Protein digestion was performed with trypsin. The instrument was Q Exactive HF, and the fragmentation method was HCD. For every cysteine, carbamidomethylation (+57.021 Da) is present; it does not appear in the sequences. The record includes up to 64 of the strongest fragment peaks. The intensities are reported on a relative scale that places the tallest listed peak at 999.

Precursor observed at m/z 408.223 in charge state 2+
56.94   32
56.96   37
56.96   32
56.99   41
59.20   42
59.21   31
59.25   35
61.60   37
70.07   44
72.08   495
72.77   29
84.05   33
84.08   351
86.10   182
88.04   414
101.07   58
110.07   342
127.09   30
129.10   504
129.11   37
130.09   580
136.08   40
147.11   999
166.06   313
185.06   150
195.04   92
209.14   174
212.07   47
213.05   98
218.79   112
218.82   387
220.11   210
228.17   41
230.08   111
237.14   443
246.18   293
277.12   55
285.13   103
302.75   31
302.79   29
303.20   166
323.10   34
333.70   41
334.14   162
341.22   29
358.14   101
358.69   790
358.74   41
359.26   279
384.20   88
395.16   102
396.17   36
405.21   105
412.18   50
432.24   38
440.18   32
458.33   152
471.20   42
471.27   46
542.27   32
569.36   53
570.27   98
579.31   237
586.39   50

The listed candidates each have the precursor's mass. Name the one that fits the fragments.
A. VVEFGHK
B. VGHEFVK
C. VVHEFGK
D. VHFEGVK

Choice D, VHFEGVK. The matched b and y ions number 2 for A, 4 for B, 2 for C and 9 for D.

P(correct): 0.99
Peak annotations:
72.08 → imm V
84.05 → imm E-H2O
84.08 → imm K-NH3
110.07 → imm H
129.10 → y1-H2O
130.09 → y1-NH3
147.11 → y1
209.14 → a2
228.17 → y2-H2O
237.14 → b2
246.18 → y2
277.12 → FE internal
285.13 → HF internal
303.20 → y3
334.14 → FEG internal
358.69 → y6(2+)
384.20 → b3
432.24 → y4
471.20 → HFEG internal
542.27 → a5
570.27 → b5
579.31 → y5